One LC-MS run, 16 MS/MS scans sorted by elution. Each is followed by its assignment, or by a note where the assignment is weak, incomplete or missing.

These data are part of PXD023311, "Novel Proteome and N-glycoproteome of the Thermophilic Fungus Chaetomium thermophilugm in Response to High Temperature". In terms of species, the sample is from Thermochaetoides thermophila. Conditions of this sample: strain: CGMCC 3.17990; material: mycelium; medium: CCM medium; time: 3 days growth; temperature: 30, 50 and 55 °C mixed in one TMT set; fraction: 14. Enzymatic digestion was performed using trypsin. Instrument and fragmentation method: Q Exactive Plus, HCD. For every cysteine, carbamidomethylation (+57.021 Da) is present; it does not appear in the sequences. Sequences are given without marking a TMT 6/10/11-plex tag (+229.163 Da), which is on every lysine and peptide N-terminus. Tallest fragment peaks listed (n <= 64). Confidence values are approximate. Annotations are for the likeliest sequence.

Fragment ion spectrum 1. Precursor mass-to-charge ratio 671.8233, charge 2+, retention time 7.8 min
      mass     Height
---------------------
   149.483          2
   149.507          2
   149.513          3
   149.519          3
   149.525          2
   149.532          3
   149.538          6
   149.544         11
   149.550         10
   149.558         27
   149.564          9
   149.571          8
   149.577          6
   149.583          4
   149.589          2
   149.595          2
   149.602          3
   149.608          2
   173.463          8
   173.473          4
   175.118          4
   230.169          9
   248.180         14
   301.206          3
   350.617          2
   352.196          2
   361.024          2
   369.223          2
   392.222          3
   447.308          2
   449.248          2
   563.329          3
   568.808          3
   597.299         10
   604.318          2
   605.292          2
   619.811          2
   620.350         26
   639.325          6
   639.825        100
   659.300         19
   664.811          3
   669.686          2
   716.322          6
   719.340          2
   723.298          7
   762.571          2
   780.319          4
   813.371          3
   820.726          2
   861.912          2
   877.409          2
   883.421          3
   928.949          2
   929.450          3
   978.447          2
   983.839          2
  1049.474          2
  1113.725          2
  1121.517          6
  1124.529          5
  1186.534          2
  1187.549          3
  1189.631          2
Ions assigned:
mz,ion
175.118,y1
230.169,intact tag
301.206,b1
352.196,y3-NH3
369.223,y3
449.248,y4-NH3
563.329,y5
620.350,y6
639.825,precursor-CH4SO++
659.300,b4-CH4SO
716.322,b5-CH4SO
723.298,b4
780.319,b5
813.371,b6-CH4SO
978.447,y9-CH4SO
Top candidate: ACM[Oxidation]DGPPPPR
How sure: 90%

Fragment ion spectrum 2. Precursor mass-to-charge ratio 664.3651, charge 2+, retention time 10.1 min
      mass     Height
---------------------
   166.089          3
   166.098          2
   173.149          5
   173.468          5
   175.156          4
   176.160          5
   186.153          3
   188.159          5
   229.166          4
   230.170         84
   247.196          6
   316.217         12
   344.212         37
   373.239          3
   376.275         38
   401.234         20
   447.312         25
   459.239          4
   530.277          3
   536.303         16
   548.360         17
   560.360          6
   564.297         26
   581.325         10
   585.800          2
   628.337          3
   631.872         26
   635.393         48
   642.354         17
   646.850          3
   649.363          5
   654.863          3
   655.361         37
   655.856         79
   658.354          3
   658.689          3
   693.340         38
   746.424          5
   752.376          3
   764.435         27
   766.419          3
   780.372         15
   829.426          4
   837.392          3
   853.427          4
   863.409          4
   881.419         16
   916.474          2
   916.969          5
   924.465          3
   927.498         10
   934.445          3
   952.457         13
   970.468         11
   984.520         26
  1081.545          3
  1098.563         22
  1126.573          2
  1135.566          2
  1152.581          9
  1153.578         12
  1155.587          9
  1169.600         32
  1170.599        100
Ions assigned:
mz,ion
230.170,intact tag
316.217,a1
344.212,b1
373.239,a2
376.275,y1
401.234,b2
447.312,y2
536.303,a3
548.360,y3
564.297,b3
635.393,y4
655.361,precursor-H2O++
655.856,precursor-NH3++
693.340,b4
746.424,y5-H2O
752.376,a5
764.435,y5
780.372,b5
853.427,a6
863.409,b6-H2O
881.419,b6
924.465,a7
927.498,y6
934.445,b7-H2O
952.457,b7
984.520,y7
Top candidate: NGYESTAK
How sure: 99%

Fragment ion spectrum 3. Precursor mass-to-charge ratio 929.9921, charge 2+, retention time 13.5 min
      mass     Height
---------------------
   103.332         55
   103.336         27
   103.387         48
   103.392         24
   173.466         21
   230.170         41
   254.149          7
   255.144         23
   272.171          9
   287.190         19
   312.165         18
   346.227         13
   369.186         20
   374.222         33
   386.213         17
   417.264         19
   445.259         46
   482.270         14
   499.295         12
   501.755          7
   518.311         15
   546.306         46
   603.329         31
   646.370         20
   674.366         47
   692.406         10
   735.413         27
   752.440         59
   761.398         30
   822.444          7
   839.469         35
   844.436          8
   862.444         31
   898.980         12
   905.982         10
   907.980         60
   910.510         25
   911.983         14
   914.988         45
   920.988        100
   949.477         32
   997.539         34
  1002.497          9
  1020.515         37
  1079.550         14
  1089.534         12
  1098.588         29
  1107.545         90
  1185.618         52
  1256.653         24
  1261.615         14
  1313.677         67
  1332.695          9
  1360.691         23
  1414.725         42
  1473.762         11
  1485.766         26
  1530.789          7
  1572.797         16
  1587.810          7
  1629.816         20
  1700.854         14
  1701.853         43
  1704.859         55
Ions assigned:
mz,ion
230.170,intact tag
254.149,int. PGV
255.144,y2-NH3
272.171,y2
287.190,b1
312.165,y3-NH3
346.227,a2
369.186,y4-NH3
374.222,b2
386.213,y4
417.264,a3
445.259,b3
482.270,y5-NH3
499.295,y5
518.311,a4
546.306,b4
603.329,b5
646.370,a6
674.366,b6
735.413,y8-NH3
752.440,y8
761.398,b7
822.444,y9-NH3
839.469,y9
844.436,b8-H2O
862.444,b8
910.510,y10
920.988,precursor-H2O++
949.477,b9
997.539,y11
1002.497,b10-H2O
1020.515,b10
1079.550,a11
1089.534,b11-H2O
1098.588,y12
1107.545,b11
1185.618,y13
1256.653,y14
1261.615,b13
1313.677,y15
1332.695,a14
1360.691,b14
1414.725,y16
1473.762,b15
1485.766,y17
1530.789,b16
1572.797,y18
1587.810,b17
Top candidate: GSATGASTSASPGVLGGPR
How sure: 99%

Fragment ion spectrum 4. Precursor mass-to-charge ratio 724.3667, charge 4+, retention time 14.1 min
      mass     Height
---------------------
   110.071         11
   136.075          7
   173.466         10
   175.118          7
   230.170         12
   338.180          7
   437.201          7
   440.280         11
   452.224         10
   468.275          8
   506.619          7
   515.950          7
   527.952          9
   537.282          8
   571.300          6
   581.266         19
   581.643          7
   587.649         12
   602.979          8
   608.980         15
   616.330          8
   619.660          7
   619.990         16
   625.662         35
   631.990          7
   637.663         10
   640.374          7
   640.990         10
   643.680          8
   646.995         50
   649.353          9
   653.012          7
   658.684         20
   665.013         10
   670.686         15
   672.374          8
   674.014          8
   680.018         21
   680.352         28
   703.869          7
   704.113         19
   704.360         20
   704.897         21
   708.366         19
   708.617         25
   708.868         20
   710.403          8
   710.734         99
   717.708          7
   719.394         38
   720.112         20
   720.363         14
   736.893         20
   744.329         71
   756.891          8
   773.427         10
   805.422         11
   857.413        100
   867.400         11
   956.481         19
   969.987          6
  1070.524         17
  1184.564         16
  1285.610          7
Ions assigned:
mz,ion
110.071,Imm-H
136.075,Imm-Y
175.118,y1
230.170,intact tag
338.180,y2
437.201,b5++
440.280,a2
452.224,y3
468.275,b2
537.282,b9+++
581.266,y4
608.980,b11+++
646.995,b12+++
672.374,b7++
680.018,b13+++
680.352,b4-CH4SO
708.366,precursor-CH4SO++++
708.617,precursor-CH4SO++++ isotope
708.868,precursor-CH4SO++++ 2nd isotope
717.708,b14+++
720.112,precursor-NH3++++
720.363,precursor-NH3++++ isotope
736.893,b8++
744.329,y5
805.422,b9++
857.413,y6
956.481,y7
969.987,b12++
1070.524,y8
1184.564,y9
1285.610,y10
Top candidate: THM[Oxidation]EELKEHTNNVLYENYR
How sure: 99%

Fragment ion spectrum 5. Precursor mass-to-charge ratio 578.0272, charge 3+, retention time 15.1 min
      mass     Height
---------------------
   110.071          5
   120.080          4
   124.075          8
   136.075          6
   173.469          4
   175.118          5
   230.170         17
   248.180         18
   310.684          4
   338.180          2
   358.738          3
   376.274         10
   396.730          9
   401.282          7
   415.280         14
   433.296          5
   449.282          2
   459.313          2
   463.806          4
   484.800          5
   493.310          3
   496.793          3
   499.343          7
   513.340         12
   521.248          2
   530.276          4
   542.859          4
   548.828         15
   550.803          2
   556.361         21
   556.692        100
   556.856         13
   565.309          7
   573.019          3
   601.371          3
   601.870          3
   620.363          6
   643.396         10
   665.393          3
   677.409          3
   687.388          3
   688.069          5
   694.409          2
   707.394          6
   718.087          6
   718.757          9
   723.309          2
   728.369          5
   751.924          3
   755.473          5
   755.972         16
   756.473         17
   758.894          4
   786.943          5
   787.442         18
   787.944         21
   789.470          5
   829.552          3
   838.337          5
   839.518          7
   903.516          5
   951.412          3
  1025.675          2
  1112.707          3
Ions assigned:
mz,ion
230.170,intact tag
310.684,y3++
358.738,b2++
376.274,y1
415.280,b3++
459.313,y2-CH4SO
463.806,b4++
513.340,b5++
556.361,y3-CH4SO
556.692,precursor-CH4SO+++
556.856,b6++
620.363,y3
643.396,y4-CH4SO
707.394,y4
829.552,b3
839.518,y6-CH4SO
903.516,y6
1025.675,b5
1112.707,b6
Top candidate: EKLPVSPM[Oxidation]K
How sure: 99%

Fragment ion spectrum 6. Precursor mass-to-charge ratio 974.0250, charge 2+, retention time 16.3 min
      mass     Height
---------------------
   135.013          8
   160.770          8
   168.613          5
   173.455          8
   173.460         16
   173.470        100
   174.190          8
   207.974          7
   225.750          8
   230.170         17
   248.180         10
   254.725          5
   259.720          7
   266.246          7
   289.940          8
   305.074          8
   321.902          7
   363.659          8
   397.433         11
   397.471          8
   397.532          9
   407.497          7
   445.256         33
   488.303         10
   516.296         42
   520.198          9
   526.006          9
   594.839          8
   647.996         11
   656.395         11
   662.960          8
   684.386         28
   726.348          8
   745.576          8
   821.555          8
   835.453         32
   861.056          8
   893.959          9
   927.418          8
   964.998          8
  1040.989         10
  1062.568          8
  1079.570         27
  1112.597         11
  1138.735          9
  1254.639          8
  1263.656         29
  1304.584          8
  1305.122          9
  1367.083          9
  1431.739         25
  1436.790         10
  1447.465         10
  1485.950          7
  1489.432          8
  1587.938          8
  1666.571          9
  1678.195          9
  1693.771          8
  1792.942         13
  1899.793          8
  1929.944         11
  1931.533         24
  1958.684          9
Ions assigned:
mz,ion
230.170,intact tag
445.256,b3
488.303,a4
516.296,b4
656.395,a6
684.386,b6
835.453,y5
1079.570,y7
1112.597,b10
1263.656,y9
1431.739,y11
Top candidate: SGAAPAPSPFPTTCK
How sure: 90%

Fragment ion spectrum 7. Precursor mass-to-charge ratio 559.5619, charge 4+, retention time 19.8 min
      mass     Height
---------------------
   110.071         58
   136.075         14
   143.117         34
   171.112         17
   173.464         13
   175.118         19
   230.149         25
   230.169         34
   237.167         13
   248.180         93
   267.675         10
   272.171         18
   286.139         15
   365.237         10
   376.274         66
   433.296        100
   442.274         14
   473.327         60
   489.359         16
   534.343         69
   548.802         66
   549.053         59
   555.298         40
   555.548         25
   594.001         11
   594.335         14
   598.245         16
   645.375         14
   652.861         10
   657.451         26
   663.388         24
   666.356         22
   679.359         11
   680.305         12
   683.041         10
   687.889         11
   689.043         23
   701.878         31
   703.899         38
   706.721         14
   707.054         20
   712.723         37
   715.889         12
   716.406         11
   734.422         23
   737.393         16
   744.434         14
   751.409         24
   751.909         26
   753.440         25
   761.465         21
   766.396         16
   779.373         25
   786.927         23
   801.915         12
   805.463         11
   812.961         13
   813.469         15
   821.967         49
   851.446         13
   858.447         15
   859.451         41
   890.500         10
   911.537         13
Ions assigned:
mz,ion
110.071,Imm-H
230.169,intact tag
267.675,y3++
286.139,int. ADV
376.274,y1
433.296,y2
534.343,y3
645.375,y4-H2O
663.388,y4
715.889,b11++
716.406,y5-H2O
734.422,y5
751.409,b12++
751.909,b12++ isotope
786.927,b13++
805.463,y6
851.446,b14++
Top candidate: VADVAHHITAWAAETGK
How sure: 90%

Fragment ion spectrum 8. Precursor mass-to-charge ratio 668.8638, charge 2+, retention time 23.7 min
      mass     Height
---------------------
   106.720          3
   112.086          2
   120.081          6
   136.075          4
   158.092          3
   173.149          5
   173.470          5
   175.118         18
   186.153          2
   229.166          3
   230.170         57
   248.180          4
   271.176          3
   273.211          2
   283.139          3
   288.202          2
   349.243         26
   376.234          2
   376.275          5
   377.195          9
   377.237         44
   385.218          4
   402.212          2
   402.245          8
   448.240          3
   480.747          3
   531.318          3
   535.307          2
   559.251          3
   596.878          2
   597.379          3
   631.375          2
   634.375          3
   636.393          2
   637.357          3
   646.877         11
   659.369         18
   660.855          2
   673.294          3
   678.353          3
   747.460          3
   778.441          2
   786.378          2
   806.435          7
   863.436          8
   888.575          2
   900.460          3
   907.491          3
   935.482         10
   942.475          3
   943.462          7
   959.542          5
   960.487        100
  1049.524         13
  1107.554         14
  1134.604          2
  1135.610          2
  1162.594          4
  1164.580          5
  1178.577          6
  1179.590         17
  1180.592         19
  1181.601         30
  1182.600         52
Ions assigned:
mz,ion
112.086,Imm-R-NH3
120.081,Imm-F
158.092,y1-NH3
175.118,y1
230.170,intact tag
271.176,y2-NH3
283.139,int. PGQ
288.202,y2
349.243,a1
377.237,b1
385.218,y3-NH3
402.245,y3
480.747,y8++
559.251,int. PGQFE
631.375,a4
659.369,b4
673.294,int. PGQFEN
678.353,y5
778.441,a5
806.435,b5
863.436,y7
907.491,a6
935.482,b6
942.475,y8-H2O
943.462,y8-NH3
960.487,y8
1049.524,b7
Top candidate: FPGQFENLR
How sure: 99%

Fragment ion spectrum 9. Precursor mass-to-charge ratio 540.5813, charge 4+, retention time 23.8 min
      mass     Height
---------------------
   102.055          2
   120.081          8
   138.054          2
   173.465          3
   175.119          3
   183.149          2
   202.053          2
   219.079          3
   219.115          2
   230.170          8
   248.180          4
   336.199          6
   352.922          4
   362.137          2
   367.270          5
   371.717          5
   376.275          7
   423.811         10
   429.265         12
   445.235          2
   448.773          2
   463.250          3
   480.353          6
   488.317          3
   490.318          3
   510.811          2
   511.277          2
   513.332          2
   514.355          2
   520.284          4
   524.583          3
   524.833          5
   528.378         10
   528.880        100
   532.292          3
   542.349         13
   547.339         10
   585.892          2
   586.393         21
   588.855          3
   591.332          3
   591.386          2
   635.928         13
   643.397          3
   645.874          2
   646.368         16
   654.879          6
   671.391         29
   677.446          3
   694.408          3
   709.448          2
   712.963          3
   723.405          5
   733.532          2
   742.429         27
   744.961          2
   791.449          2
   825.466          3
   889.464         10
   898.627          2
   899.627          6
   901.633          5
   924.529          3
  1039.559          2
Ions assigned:
mz,ion
102.055,Imm-E
219.079,int. AM[Oxidation]
230.170,intact tag
352.922,y5+++
362.137,int. M[Oxidation]VD
367.270,y2++
376.275,y1
423.811,y3++
429.265,b2
480.353,y4++
514.355,a3
524.583,precursor-CH4SO++++
524.833,precursor-CH4SO++++ isotope
528.880,y5++
542.349,b3
586.393,y6++
635.928,y7++
643.397,a4
671.391,b4
677.446,y8-CH4SO++
709.448,y8++
712.963,y9-CH4SO++
733.532,y2
742.429,b5
744.961,y9++
825.466,b6-CH4SO
889.464,b6
924.529,b7-CH4SO
1039.559,b8-CH4SO
Top candidate: AQLEAM[Oxidation]VDPLIKK
How sure: 99%

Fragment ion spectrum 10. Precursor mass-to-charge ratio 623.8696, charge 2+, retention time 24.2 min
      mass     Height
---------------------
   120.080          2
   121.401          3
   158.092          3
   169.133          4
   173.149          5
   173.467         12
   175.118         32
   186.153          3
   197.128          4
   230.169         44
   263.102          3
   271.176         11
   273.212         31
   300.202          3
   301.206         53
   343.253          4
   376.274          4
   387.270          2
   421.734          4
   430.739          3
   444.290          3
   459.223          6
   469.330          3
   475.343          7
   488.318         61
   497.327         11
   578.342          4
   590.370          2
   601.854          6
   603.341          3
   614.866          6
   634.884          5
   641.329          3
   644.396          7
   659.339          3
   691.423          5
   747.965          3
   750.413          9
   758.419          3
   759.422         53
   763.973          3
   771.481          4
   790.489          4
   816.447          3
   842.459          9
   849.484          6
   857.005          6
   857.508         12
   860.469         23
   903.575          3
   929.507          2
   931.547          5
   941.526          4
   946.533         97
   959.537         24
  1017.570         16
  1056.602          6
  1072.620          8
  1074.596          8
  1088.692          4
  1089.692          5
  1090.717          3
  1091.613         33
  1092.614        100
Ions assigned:
mz,ion
120.080,Imm-F
158.092,y1-NH3
169.133,int. PV-CO
175.118,y1
197.128,int. PV
230.169,intact tag
263.102,int. FD
271.176,y2-NH3
273.212,a1
301.206,b1
387.270,y3
459.223,int. PVFD
469.330,a3
488.318,y4
497.327,b3
603.341,y5
614.866,precursor-H2O++
644.396,b4
659.339,int. PVFDTV
750.413,y6
759.422,b5
842.459,b6-H2O
849.484,y7
860.469,b6
929.507,y8-NH3
931.547,a7
941.526,b7-H2O
946.533,y8
959.537,b7
1072.620,b8
Top candidate: APVFDTVIR
How sure: 99%

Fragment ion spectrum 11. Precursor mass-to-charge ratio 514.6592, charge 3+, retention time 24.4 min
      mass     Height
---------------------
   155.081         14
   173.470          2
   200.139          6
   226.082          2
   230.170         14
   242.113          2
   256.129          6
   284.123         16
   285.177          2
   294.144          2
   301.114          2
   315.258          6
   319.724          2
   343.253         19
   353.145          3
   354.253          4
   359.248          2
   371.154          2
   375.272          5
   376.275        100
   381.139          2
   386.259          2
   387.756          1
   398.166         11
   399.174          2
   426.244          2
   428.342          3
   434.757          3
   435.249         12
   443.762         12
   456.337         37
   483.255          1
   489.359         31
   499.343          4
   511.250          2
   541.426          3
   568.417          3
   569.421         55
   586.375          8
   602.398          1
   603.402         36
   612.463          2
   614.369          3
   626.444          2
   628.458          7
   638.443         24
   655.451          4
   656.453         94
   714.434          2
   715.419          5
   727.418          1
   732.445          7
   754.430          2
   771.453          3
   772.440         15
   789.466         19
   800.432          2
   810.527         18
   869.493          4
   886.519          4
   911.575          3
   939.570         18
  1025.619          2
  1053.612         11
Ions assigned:
mz,ion
155.081,int. PG
230.170,intact tag
242.113,int. SPG
284.123,int. PGE
301.114,int. GEN
315.258,a1
343.253,b1
359.248,y1-NH3
371.154,int. SPGE
376.275,y1
398.166,int. PGEN
428.342,a2
434.757,y6-H2O++
435.249,y6-NH3++
443.762,y6++
456.337,b2
489.359,y2
511.250,int. PGENI
541.426,a3
569.421,b3
586.375,y3-NH3
603.402,y3
628.458,a4
638.443,b4-H2O
656.453,b4
714.434,y4-H2O
715.419,y4-NH3
732.445,y4
771.453,y5-H2O
772.440,y5-NH3
789.466,y5
810.527,b6
869.493,y6-NH3
886.519,y6
911.575,a7
939.570,b7
1025.619,a8
1053.612,b8
Top candidate: IILSPGENIK
How sure: 99%

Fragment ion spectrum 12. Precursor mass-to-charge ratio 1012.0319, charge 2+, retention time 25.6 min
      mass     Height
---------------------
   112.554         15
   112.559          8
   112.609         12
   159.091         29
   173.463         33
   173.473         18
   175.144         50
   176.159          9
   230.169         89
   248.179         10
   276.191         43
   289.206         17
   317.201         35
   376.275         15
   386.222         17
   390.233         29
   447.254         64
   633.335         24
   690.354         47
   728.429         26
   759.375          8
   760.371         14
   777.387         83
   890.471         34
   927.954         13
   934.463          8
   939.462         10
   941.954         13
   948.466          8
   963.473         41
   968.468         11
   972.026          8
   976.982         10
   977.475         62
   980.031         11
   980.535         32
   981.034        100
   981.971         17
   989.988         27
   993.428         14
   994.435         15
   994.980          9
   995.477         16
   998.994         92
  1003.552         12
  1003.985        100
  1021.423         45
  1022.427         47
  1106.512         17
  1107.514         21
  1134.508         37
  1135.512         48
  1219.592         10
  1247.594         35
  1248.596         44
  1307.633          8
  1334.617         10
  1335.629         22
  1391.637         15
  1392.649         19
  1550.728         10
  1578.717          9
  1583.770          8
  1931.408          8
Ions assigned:
mz,ion
230.169,intact tag
289.206,a1
317.201,b1
376.275,y1
980.031,precursor-CH4SO++
Top candidate: SVTSSSVFSM[Oxidation]FGGGAK
How sure: 60%

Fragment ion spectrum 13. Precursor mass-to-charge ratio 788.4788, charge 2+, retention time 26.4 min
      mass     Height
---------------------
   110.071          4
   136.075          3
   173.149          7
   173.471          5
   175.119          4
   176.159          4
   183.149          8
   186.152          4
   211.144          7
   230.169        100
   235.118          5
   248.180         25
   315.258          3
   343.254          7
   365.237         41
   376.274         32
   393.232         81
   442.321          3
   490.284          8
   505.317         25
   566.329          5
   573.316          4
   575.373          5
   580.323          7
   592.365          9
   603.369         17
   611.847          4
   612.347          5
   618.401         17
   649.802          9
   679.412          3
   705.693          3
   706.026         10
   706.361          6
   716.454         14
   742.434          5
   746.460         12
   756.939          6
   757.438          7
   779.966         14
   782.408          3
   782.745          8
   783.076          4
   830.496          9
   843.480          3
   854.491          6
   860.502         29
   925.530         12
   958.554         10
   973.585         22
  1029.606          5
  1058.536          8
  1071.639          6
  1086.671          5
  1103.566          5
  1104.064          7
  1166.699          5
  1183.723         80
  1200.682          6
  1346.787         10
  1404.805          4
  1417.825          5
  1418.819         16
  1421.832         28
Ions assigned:
mz,ion
136.075,Imm-Y
183.149,int. PI-CO
211.144,int. PI
230.169,intact tag
365.237,a1
376.274,y1
393.232,b1
490.284,b2
505.317,y2
566.329,int. PILNQ
575.373,a3
592.365,y8++
603.369,b3
618.401,y3
679.412,int. PILNQI
716.454,b4
746.460,y4
779.966,precursor-NH3++
830.496,b5
843.480,y5-NH3
860.502,y5
958.554,b6
973.585,y6
1071.639,b7
1086.671,y7
1166.699,y8-NH3
1183.723,y8
1200.682,b8
Top candidate: YPILNQIEK
How sure: 99%

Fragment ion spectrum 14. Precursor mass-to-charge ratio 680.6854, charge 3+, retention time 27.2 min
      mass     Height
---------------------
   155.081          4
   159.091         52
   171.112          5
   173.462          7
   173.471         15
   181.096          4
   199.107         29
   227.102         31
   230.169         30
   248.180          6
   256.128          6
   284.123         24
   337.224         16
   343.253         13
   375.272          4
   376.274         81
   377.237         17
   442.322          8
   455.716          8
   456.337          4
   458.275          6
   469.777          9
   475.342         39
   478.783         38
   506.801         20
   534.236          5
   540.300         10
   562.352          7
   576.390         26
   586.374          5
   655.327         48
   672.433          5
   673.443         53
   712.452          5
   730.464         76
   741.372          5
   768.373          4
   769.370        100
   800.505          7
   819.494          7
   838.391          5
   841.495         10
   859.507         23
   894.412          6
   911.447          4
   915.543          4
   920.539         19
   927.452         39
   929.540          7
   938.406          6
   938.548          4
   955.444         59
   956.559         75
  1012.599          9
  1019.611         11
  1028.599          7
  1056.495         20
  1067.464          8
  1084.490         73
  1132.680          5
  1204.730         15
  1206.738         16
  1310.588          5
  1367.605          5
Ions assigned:
mz,ion
155.081,int. GP
159.091,Imm-W
171.112,int. PT-CO
181.096,int. PT-H2O
199.107,int. PT
227.102,int. EP
230.169,intact tag
256.128,int. GPT
284.123,int. PEG
337.224,y4++
376.274,y1
377.237,b1
469.777,y7-H2O++
475.342,y2
478.783,y7++
540.300,b2
576.390,y3
655.327,b3
673.443,y4
712.452,y5-H2O
730.464,y5
741.372,a4
769.370,b4
841.495,y6-H2O
859.507,y6
927.452,a5
938.548,y7-H2O
955.444,b5
956.559,y7
1056.495,a6
1067.464,b6-NH3
1084.490,b6
1310.588,b8
1367.605,b9
Top candidate: FYDNWEPEGPTVK
How sure: 99%
Probably co-isolated: LVTSGIWK/2 at m/z 681.43, with b2 442.322, y2 562.352, b6 800.505, y5 819.494, y6 920.539, y7 1019.611

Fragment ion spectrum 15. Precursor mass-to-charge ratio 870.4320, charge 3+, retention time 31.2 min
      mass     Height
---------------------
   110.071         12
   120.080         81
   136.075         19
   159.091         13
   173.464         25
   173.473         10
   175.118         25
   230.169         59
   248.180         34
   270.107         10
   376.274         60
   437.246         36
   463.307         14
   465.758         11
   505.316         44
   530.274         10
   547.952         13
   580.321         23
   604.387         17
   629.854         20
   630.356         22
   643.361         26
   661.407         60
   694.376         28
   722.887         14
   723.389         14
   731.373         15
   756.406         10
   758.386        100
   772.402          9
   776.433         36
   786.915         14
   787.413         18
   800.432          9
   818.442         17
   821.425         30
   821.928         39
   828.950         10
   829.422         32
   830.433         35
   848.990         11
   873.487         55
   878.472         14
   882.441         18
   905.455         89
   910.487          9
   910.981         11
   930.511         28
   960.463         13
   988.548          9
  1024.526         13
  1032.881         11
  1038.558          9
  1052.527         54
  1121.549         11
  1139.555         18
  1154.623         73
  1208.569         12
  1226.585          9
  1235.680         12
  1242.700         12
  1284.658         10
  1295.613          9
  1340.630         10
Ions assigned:
mz,ion
120.080,Imm-F
136.075,Imm-Y
230.169,intact tag
376.274,y1
643.361,b4
731.373,y10++
772.402,b5
818.442,y5-CH4SO
829.422,b6
882.441,y5
960.463,b7
988.548,y7-CH4SO
1295.613,b10
Top candidate: AVNEEGMSTFVYGITEEM[Oxidation]K
How sure: 85%
Probably co-isolated: DQGIDFFSSNVELGPNGVEK/3 at m/z 870.78, with y2 505.316, b3 530.274, y3 604.387, y4 661.407, b5 758.386, b6 905.455, b7 1052.527, b8 1139.555, b9 1226.585, b10 1340.630

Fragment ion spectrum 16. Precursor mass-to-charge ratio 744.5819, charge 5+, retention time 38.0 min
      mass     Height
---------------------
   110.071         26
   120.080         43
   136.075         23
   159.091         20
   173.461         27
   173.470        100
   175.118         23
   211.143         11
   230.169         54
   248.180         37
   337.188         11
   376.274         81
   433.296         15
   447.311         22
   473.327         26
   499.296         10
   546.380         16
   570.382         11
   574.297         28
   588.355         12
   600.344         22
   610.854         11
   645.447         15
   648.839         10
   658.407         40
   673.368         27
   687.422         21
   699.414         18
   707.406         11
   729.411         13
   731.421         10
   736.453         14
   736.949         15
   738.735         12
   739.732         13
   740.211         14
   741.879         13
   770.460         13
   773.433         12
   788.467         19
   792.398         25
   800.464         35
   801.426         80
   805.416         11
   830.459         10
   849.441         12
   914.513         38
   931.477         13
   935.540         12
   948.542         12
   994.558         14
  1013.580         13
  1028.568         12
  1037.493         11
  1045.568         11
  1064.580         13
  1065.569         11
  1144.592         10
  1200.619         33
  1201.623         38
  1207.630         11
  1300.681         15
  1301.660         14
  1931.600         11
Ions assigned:
mz,ion
110.071,Imm-H
120.080,Imm-F
159.091,Imm-W
230.169,intact tag
376.274,y1
447.311,y2
588.355,b4
648.839,y10++
658.407,y4
687.422,b5
741.879,y11++
770.460,b6-H2O
773.433,y5
788.467,b6
792.398,y12++
935.540,b7
1064.580,b8
Top candidate: VTGTVTFEQESESSPTIITWDITGHDPNAK
How sure: 90%